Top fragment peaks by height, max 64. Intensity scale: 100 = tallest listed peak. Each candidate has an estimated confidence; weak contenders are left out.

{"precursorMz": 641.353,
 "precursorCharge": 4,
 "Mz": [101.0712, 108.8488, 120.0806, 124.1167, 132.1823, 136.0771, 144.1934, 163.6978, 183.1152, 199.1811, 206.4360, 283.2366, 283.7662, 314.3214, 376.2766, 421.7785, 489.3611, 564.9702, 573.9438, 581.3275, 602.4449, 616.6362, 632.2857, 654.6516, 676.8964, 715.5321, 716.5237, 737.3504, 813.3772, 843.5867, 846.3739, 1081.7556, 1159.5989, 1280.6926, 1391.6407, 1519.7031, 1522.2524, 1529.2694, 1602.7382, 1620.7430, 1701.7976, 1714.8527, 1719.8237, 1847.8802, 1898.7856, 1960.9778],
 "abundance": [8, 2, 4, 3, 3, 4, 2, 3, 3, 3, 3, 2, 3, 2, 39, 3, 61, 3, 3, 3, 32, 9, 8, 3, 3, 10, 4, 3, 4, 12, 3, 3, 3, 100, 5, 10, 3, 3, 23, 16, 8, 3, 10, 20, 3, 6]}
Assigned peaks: 376.28 -> y1 +K(+229.16), 489.36 -> y2 +I, 602.44 -> y3 +L, 715.53 -> y4 +L, 843.59 -> y5 +Q, 1391.64 -> b13, 1519.70 -> b14 +Q, 1620.74 -> b15 +T, 1719.82 -> b16 +V, 573.94 -> b16+++, 1847.88 -> b17 +Q, 616.64 -> b17+++, 1960.98 -> b18 +L, 1602.74 -> b15-H2O, 1701.80 -> b16-H2O, 101.07 -> imm Q
Suggested sequence: M(+15.99)PLATSTDHGHNLQTVQLLIK(+229.16) (0.75); MP(+15.99)LATSTDHGHNLQTVQLLIK(+229.16) (0.10)
The fragments leave the site open.
Protein: Spectrin beta chain, non-erythrocytic 1 (Sptbn1, Q62261); Residues: 1505-1525; Organism: Mus musculus

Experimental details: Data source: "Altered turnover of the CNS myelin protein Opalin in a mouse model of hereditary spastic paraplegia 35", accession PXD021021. Biological source: Mus musculus. The study asks how loss of fatty acid 2-hydroxylase (FA2H), the cause of spastic paraplegia 35, changes the protein make-up of central nervous system myelin. Brain myelin from wild-type and FA2H knockout mice aged 6, 13 and 17 months was compared by TMT-labelled quantitative proteomics. Proteins were cut into peptides with trypsin. Instrument used: LTQ Orbitrap Velos. Multiply charged fragments may be listed at their singly charged m/z, since the data were charge-deconvoluted.